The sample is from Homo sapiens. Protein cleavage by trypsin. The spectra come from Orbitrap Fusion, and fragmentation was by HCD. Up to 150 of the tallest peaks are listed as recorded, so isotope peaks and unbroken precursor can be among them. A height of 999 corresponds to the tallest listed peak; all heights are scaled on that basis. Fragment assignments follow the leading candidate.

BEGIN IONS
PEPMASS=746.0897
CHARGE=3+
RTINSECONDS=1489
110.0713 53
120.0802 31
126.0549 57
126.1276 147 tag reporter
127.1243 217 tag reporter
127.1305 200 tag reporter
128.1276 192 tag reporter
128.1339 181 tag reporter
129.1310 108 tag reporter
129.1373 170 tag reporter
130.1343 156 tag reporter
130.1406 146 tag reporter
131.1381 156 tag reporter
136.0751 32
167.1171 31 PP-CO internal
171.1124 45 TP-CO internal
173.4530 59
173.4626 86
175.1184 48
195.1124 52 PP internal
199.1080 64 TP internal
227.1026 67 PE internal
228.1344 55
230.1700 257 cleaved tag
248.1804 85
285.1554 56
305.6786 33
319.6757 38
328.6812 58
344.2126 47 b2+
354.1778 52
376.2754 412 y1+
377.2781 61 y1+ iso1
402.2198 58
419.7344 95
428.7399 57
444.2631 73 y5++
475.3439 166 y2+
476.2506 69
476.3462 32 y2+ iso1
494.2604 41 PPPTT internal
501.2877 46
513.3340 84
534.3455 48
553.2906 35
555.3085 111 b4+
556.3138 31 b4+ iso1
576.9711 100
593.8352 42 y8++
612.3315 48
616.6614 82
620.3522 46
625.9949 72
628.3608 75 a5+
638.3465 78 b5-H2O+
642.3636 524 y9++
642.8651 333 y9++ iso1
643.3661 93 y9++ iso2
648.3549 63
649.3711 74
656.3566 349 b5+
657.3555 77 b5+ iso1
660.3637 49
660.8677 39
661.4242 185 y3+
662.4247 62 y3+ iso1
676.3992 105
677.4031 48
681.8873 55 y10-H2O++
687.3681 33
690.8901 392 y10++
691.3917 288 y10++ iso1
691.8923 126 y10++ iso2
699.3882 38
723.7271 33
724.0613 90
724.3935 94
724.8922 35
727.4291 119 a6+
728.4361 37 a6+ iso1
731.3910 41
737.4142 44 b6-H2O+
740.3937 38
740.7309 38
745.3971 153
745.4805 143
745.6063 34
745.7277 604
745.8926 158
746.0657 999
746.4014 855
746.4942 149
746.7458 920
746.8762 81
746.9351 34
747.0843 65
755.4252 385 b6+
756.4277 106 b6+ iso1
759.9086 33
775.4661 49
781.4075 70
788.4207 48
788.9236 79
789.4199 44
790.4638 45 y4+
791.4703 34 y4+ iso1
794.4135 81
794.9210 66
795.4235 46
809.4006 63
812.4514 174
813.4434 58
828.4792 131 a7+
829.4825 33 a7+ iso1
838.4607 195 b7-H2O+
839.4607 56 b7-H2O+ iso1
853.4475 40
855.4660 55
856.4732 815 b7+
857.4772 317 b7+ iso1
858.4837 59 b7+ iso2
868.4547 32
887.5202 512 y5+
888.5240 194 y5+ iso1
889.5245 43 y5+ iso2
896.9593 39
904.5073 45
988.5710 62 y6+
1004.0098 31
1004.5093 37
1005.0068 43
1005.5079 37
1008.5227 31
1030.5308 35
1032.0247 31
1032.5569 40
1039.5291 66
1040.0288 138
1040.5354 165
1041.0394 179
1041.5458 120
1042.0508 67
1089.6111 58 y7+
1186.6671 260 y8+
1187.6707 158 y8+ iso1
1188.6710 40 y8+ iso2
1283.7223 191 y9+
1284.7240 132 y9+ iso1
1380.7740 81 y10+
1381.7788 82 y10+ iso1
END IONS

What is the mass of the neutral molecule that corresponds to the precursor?
It comes to 2235.247 Da, via (m/z − 1.00728) × 3.

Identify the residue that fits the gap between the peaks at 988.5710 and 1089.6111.
Peak-to-peak difference 101.0401; matches threonine (T), residue mass 101.0477.

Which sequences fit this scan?
* (tmt)-GGPNTVTPPPTTPEWVK(tmt) 0.90